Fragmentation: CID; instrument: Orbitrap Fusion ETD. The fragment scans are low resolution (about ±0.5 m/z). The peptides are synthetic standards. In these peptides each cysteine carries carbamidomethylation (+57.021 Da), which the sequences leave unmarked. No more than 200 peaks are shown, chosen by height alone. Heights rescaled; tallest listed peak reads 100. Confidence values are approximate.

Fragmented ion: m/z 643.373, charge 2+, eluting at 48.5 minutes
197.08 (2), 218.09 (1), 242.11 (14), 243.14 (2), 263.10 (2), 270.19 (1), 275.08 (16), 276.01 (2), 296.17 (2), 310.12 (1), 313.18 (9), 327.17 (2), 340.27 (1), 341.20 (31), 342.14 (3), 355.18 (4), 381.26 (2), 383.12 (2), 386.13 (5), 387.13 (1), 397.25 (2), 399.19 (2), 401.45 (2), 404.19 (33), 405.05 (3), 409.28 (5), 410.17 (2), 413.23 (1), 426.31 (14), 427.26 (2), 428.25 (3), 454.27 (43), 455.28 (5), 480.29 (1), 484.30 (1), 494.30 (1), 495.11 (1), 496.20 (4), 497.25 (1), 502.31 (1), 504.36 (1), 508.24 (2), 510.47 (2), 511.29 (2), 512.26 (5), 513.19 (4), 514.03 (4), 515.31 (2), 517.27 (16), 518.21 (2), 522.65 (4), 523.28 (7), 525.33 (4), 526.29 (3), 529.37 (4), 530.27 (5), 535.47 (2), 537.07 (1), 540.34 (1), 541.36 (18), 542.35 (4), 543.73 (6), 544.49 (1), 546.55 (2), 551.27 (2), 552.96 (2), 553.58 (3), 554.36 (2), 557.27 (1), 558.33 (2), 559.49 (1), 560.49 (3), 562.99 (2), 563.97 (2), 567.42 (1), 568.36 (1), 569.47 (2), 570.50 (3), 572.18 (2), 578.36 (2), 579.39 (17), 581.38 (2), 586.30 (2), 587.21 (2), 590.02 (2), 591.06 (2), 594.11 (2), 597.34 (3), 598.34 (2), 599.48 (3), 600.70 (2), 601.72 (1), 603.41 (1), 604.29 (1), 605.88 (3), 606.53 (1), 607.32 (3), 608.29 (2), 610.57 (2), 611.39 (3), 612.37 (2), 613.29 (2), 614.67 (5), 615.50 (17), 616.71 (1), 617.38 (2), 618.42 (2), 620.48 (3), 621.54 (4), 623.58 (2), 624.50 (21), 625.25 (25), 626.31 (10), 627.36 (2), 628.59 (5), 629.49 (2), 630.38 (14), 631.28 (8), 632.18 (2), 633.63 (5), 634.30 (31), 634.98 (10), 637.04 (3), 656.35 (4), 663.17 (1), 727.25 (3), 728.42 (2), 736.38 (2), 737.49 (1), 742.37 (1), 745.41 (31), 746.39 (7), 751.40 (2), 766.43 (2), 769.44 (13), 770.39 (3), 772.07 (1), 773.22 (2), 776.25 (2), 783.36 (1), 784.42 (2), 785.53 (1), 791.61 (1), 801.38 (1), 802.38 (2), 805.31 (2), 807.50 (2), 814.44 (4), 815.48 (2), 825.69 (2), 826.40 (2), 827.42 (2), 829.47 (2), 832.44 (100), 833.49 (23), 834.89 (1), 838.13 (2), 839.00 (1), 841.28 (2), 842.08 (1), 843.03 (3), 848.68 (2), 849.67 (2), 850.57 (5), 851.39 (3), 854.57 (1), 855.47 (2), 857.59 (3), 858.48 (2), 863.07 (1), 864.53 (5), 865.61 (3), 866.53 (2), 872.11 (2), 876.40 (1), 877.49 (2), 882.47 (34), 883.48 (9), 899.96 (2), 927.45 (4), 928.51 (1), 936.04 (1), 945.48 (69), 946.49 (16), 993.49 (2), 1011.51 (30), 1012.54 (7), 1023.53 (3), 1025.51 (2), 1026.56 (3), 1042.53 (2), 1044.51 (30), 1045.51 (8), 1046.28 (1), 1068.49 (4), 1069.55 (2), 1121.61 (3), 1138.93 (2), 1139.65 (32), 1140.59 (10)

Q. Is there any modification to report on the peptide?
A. No modification to report.

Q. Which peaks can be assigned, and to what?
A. 275.08 [y3], 404.19 [y4], 517.27 [y5], 630.38 [y6], 745.41 [y7], 832.44 [y8], 945.48 [y9], 1044.51 [y10], 242.11 [b2], 341.20 [b3], 454.27 [b4], 541.36 [b5], 656.35 [b6], 769.44 [b7], 882.47 [b8], 1011.51 [b9], 1068.49 [b10], 1139.65 [b11], 386.13 [y4-H2O], 814.44 [y8-H2O], 927.45 [y9-H2O], 1026.56 [y10-H2O], 523.28 [b5-H2O], 751.40 [b7-H2O], 864.53 [b8-H2O], 1121.61 [b11-H2O], 313.18 [a3], 426.31 [a4], 634.30 [precursor-H2O(2+)], 387.13 [y4-H2O+i], 405.05 [y4+i], 455.28 [b4+i], 518.21 [y5+i], 542.35 [b5+i], 746.39 [y7+i], 770.39 [b7+i], 815.48 [y8-H2O+i], 833.49 [y8+i], 865.61 [b8-H2O+i], 883.48 [b8+i], 946.49 [y9+i], 1012.54 [b9+i], 1045.51 [y10+i], 1069.55 [b10+i], 1140.59 [b11+i]

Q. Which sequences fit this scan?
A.
#1 IQVLSDLLEGAK (confidence 0.99)

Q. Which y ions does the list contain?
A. y3, y4, y5, y6, y7, y8, y9 and y10.

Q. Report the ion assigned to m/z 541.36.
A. m/z 541.36: b5, the first 5 residues (IQVLS), charge 1+.

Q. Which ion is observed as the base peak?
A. For m/z 832.44, the assignment is y8: the last 8 residues (SDLLEGAK), charge 1+.